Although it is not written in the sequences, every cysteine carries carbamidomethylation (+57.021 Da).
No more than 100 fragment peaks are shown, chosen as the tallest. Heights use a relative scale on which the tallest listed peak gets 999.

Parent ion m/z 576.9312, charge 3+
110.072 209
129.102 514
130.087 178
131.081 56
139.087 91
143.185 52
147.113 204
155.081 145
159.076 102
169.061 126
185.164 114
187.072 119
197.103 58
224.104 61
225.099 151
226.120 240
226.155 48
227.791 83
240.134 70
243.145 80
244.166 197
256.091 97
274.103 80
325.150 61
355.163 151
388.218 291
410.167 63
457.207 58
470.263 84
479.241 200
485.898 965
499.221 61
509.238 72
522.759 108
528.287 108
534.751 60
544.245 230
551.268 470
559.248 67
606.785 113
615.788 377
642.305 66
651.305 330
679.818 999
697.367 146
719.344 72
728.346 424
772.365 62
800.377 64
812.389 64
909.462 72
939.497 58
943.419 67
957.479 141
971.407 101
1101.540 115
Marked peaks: [(147.11, "y1"), (388.22, "y4"), (957.48, "y10"), (479.24, "y10(2+)"), (522.76, "y11(2+)"), (1101.54, "y12"), (551.27, "y12(2+)"), (615.79, "y13(2+)"), (651.31, "y14(2+)"), (679.82, "y15(2+)"), (728.35, "y16(2+)"), (485.90, "y16(3+)"), (800.38, "y18(2+)"), (187.07, "b2"), (274.10, "b3"), (499.22, "b6"), (129.10, "y1-H2O"), (130.09, "y1-NH3"), (606.79, "y13-H2O(2+)"), (642.31, "y14-H2O(2+)"), (719.34, "y16-H2O(2+)"), (169.06, "b2-H2O"), (256.09, "b3-H2O"), (410.17, "b5-H2O"), (159.08, "a2"), (155.08, "PG internal"), (226.12, "PGA internal"), (355.16, "PGAE internal")]
Candidates, best first: {"EGSPGAEGSP[Oxidation]GRDGAP[Oxidation]GAK": "leaning, 70%"}
Observed mass: 1727.772 Da

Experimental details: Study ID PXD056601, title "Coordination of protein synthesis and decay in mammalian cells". Derived from Mus musculus. The protease here was trypsin. Precursors were fragmented using HCD; instrument: Orbitrap Exploris 480.